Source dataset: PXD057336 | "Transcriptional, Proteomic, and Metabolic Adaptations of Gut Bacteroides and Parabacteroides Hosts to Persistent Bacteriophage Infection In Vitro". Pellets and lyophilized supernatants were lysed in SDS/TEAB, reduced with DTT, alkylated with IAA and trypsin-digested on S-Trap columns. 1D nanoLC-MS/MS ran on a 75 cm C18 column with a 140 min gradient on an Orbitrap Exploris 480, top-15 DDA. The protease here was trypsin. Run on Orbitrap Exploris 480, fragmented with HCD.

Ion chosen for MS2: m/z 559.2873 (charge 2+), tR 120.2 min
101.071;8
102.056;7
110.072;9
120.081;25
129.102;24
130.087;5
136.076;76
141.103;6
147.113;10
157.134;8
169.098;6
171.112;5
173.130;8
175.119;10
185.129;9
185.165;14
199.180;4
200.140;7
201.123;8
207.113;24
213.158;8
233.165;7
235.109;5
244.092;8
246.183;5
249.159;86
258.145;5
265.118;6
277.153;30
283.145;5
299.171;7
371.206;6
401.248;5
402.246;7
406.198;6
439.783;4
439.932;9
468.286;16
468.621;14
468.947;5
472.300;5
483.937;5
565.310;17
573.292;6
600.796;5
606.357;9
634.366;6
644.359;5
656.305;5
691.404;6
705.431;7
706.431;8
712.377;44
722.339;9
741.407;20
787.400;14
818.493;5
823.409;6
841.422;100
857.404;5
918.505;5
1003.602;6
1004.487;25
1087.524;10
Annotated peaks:
* 175.119 = y1
* 402.246 = y3
* 565.310 = y4
* 712.377 = y5
* 841.422 = y6
* 1004.487 = y7
* 277.153 = b2
* 406.198 = b3
* 823.409 = y6-H2O
* 249.159 = a2
* 101.071 = immonium Q
* 102.056 = immonium E
* 120.081 = immonium F
* 136.076 = immonium Y
Matches: {"LYEFYQVR": "strong"}
Modified residues: none | Formula: C54H76N12O14 | Precursor error: -0.3 ppm | Cleavages seen: 6 of 7 | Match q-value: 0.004 | Stretches of unproven order: Q6-V7